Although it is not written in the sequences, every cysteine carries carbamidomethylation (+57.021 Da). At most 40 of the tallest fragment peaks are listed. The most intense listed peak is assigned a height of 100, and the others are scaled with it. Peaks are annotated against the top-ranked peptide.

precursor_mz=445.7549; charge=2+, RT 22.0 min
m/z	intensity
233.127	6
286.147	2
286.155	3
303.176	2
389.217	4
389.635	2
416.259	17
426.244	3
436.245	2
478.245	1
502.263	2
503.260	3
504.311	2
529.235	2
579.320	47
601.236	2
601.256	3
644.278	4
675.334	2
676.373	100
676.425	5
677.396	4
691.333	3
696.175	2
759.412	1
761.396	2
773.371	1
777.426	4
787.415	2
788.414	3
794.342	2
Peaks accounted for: [(303.176, "y2"), (416.259, "y3"), (579.320, "y4"), (676.373, "y5"), (777.426, "y6"), (389.217, "y6++"), (286.147, "y2-NH3"), (759.412, "y6-H2O"), (502.263, "PYIQ internal")]
Leading candidate: LTPYIQR
Posterior probability: 99%
Alternative assignments: none
Mods: none; Molecular formula: C41H67N11O11; Monoisotopic mass: 889.5022 Da; Precursor mass error: -7.7 ppm; Explained intensity: 75%; Bonds covered: 5 of 6; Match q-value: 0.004; From protein: Apolipoprotein A-IV (Apoa4, P06728); Species: Mus musculus; Peptide ends: one end was not made by the enzyme

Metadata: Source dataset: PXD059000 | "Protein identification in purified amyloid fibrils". The biological source of the sample is Mus musculus. Sample details: health: AL amyloidosis; material: heart; extract: purified amyloid fibrils. Protease: trypsin. Instrument = timsTOF Pro 2.